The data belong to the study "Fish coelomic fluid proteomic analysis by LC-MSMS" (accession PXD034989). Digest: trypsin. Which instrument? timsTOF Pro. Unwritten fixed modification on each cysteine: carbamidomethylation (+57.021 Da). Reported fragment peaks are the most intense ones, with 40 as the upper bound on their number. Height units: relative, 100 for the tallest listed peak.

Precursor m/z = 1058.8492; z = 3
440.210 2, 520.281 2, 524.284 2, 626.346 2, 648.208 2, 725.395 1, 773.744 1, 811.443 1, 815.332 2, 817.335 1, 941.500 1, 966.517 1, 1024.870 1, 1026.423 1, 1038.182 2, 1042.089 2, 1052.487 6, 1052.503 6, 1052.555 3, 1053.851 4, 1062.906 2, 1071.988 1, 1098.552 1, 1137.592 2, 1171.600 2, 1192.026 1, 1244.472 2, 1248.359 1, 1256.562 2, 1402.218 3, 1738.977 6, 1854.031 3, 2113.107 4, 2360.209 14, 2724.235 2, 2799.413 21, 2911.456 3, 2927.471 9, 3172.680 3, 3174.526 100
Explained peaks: 520.281 -> y4; 1738.977 -> y16; 2113.107 -> y19; 2360.209 -> y21; 2799.413 -> y25; 2927.471 -> y26; 815.332 -> b7; 1171.600 -> y21-H2O(2+); 3174.526 -> prec; 440.210 -> int. PNDI
Likeliest peptide: SCQPNDISCM(+15.99)LNPILSVSHTAISLPTFR (60%) or something unlisted (40%)
Observed mass: 3173.526 Da